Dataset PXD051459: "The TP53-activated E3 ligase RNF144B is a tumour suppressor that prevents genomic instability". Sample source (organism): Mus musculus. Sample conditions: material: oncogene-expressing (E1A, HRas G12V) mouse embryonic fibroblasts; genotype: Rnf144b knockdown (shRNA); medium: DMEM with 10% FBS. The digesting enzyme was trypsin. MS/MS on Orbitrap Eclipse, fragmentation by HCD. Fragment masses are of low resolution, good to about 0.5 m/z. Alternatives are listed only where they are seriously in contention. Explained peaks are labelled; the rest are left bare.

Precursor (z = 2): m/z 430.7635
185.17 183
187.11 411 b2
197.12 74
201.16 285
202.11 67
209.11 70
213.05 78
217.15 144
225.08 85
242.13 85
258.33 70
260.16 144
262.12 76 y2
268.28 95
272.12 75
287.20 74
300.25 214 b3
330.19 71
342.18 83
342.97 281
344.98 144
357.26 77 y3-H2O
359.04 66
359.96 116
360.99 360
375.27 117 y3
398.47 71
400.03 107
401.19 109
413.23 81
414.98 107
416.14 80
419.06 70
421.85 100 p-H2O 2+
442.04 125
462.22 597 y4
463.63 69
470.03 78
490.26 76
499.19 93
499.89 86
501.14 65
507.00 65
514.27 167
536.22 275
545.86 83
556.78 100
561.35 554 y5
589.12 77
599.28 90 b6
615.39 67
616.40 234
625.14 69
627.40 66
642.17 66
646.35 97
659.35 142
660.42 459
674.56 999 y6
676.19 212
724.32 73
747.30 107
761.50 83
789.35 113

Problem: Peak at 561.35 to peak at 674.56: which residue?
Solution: They sit 113.21 apart, and that matches leucine or isoleucine (L/I) (residue mass 113.08).

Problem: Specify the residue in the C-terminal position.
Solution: R (arginine).

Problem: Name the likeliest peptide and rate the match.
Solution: SVLVSLSR
Assignment confidence: very high